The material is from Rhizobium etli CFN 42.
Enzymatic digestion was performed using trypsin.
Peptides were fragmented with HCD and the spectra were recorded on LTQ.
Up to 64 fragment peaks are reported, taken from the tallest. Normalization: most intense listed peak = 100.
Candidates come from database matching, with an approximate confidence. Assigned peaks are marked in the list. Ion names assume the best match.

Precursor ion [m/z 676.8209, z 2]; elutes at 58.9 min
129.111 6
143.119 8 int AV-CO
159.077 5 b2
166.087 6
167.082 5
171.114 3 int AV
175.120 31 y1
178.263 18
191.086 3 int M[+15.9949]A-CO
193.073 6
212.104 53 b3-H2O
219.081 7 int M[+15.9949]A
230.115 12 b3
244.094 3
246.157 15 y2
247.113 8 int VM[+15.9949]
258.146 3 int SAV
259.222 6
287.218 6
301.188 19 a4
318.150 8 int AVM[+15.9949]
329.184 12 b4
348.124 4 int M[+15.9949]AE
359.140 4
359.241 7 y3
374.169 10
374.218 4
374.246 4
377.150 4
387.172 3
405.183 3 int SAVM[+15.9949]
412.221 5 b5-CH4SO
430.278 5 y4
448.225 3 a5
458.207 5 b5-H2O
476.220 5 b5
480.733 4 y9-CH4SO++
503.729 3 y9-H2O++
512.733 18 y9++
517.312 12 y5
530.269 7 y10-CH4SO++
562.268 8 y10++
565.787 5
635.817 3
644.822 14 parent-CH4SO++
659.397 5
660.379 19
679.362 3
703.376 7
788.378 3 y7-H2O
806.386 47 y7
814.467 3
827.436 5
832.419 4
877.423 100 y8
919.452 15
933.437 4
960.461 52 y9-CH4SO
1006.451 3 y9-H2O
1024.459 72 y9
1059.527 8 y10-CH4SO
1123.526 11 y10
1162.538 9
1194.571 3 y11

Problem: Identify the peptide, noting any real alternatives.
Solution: ASAVM[+15.9949]AEC[+57.0215]SALAR
How sure: 99%
Also possible: nothing close

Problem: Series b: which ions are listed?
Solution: b2, b3, b4 and b5.